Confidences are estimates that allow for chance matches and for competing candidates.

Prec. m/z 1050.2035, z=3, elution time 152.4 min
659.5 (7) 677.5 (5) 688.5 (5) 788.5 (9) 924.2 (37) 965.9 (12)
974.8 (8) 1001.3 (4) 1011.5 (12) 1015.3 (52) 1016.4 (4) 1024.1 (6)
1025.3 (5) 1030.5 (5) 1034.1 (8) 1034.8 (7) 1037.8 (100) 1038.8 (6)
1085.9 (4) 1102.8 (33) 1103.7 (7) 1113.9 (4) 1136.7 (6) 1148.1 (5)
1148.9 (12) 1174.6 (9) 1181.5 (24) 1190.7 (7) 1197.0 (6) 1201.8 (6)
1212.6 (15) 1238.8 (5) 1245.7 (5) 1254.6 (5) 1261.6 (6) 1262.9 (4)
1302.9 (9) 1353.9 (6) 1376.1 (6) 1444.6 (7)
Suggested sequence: [TMTpro]-STLVDNTINLDENLTVSNIESFYSR [probable, 90%]
Molecular formula: C130[13C]7H219N33[15N]2O49
Theoretical neutral mass: 3147.5896 Da
Precursor mass error: -0.3 ppm
Bond coverage: 8 of 24
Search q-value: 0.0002
Protein match: Probable helicase senataxin (SETX, Q7Z333)
Precursor neutral mass: 3147.589 Da
Ions assigned:
ion	m/z
y(5)	659.5
y(6)	788.5
y(9)	1102.8
y(10)	1201.8
y(11)	1302.9
y(17)++	1001.3
b(8)	1148.9
b(10)	1376.1
b(14)++	924.2
b(15)++	974.8
b(19)++	1181.5
b(23)++	1444.6
b(15)-H2O++	965.9
b(16)-H2O++	1015.3
b(22)-H2O++	1353.9
y(9) M+1	1103.7

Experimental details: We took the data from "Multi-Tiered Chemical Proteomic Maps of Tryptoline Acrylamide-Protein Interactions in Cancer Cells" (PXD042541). Source organism: Homo sapiens. Experimental condition: strain: Ramos; material: cells. The digesting enzyme was trypsin. For these spectra the fragmentation method was CID. Low-resolution MS/MS; allow 0.5 m/z on fragment masses.